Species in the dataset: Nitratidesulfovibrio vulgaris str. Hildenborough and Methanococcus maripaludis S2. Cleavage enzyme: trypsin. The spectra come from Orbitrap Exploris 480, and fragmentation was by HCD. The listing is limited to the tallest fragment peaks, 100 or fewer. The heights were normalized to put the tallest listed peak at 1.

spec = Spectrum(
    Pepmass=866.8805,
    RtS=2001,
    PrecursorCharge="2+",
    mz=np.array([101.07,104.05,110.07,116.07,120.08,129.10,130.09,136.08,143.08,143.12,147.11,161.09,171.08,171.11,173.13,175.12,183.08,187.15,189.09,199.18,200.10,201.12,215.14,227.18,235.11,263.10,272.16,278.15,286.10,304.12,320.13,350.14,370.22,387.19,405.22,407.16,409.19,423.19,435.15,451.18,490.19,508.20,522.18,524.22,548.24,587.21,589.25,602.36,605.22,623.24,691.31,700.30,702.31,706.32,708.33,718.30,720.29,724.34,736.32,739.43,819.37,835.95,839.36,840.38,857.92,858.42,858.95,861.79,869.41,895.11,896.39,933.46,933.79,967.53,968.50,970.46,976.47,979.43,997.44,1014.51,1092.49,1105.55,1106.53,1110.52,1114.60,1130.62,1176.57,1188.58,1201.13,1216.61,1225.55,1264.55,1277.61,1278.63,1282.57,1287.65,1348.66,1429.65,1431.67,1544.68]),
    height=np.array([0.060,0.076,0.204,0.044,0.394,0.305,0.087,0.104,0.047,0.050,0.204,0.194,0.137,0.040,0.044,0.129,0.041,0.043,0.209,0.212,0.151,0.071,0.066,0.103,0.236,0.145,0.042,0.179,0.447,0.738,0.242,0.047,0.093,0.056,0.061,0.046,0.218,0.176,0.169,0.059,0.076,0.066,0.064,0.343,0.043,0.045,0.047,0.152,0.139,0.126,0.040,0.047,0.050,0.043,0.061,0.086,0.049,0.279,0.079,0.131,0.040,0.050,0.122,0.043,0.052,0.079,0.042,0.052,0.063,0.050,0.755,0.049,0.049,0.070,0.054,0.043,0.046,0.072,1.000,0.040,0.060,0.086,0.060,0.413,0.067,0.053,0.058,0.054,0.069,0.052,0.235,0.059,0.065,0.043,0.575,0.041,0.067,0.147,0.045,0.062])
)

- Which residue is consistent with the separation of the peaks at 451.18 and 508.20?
  The spacing of 57.02 matches glycine (G), whose residue mass is 57.02.

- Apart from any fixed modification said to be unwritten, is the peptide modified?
  The answer is no.

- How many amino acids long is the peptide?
  It contains 16 residues.

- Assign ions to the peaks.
  y1 +K	147.11
y2 +M	278.15
y3 +M	409.19
y4 +D	524.22
y6 +TV	724.34
y7 +D	839.36
y8 +G	896.39
y9 +T	997.44
y10 +L	1110.52
y11 +D	1225.55
y12 +G	1282.57
y13 +F	1429.65
y14 +D	1544.68
b2 +TS	189.09
b3 +D	304.12
b4 +F	451.18
b5 +G	508.20
b7 +DL	736.32
y1-H2O	129.10
y1-NH3	130.09
y6-H2O	706.32
y9-H2O	979.43
y12-H2O	1264.55
b2-H2O	171.08
b3-H2O	286.10
b5-H2O	490.19
b6-H2O	605.22
b7-H2O	718.30
a2	161.09
a4	423.19
internal TV-CO	173.13
internal LT-CO	187.15
internal TV	201.12
internal LT	215.14
internal DF-CO	235.11
internal DF	263.10
internal DFG	320.13
internal SDF	350.14
internal GDLT	387.19
internal SDFG	407.16
internal DFGD	435.15
immonium M	104.05
immonium F	120.08

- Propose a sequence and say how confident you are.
  TSDFGDLTGDTVDMMK, secure
Likely co-fragmented peptide: AQDNFVLRDEVQAFDLHGTAVVR [z=3] - y1 175.12, b2 200.10, y6 602.36, y7 739.43, y9 967.53, y10 1114.60